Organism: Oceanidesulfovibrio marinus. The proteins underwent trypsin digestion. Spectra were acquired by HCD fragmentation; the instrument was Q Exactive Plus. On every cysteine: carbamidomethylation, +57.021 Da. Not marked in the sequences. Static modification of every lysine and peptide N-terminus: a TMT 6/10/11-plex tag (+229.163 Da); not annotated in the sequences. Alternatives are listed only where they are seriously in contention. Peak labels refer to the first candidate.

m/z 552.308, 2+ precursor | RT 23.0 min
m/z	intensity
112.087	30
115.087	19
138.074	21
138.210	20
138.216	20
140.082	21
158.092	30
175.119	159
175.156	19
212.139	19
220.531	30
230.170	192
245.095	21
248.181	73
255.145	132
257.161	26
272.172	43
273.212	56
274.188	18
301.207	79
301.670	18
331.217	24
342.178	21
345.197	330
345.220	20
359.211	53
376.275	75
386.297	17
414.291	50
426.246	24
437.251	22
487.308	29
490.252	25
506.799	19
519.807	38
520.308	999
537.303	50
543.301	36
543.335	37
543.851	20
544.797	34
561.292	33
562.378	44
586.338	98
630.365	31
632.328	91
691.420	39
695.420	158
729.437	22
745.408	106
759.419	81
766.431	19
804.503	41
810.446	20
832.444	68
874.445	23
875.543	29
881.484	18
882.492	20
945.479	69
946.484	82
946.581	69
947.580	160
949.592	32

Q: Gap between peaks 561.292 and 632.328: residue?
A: The spacing of 71.036 matches alanine (A), whose residue mass is 71.037.

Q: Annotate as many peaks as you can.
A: 112.087 [R-NH3 immonium] | 158.092 [y1-NH3] | 175.119 [y1] | 230.170 [intact tag] | 255.145 [y2-NH3] | 272.172 [y2] | 331.217 [a1] | 342.178 [y3-NH3] | 359.211 [b1] | 490.252 [b2] | 543.301 [parent-H2O^2] | 561.292 [b3] | 632.328 [b4] | 745.408 [b5] | 832.444 [b6]

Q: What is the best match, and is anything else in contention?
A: EMAALSPR, probability 99%

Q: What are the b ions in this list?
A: b1, b2, b3, b4, b5 and b6.

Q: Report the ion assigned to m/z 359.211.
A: For m/z 359.211, the assignment is b1: the first residue (E), charge 1+.

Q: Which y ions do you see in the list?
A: y1 and y2.

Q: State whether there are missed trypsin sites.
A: Missed cleavages: none.